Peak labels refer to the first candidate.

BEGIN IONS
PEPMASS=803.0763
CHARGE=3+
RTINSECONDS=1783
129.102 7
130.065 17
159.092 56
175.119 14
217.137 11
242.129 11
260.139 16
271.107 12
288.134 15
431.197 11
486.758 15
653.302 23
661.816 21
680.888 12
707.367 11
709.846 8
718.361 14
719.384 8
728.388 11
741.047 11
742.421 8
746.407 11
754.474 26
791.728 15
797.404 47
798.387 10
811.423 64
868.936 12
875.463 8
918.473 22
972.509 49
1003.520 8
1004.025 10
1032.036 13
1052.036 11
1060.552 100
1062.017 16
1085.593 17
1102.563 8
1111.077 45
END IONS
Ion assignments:
175.12 → y1
728.39 → y6
875.46 → y7
972.51 → y8
486.76 → y8(2+)
1085.59 → y9
811.42 → y13(2+)
868.94 → y14(2+)
918.47 → y15(2+)
1003.52 → y17(2+)
1032.04 → y18(2+)
1060.55 → y19(2+)
707.37 → y19(3+)
1111.08 → y20(2+)
741.05 → y20(3+)
288.13 → b2
661.82 → b12(2+)
718.36 → b13(2+)
1052.04 → y19-NH3(2+)
1102.56 → y20-NH3(2+)
653.30 → b12-NH3(2+)
709.85 → b13-NH3(2+)
260.14 → a2
797.40 → parent-NH3(3+)
159.09 → immonium W
1004.03 → y17(2+) iso1
Sequence: WTGGGIVDHRQDIPFTLAMHR [firm, 99%]
Modified residues: none | Elemental formula: C107H163N33O29S | Monoisotopic mass: 2406.2015 Da | Precursor mass error: +2.3 ppm | Share of listed intensity explained: 78% | Bond coverage: 12 of 20 | Source protein: Lipoate-protein ligase A-like protein (Amuc_1526, B2ULG0) | Location: 83-103 | Residues whose order the peaks leave open: G5-I6, H9-D12, T16-H20

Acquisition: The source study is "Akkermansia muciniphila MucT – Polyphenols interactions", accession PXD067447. organism=Akkermansia muciniphila ATCC BAA-835. Conditions of this sample: strain: MucT (ATCC BAA-835); material: cells; medium: basal medium; treatment: vehicle control; time: 12 h. Proteolytic enzyme: trypsin. Spectra were acquired by HCD fragmentation; the instrument was Orbitrap Exploris 480.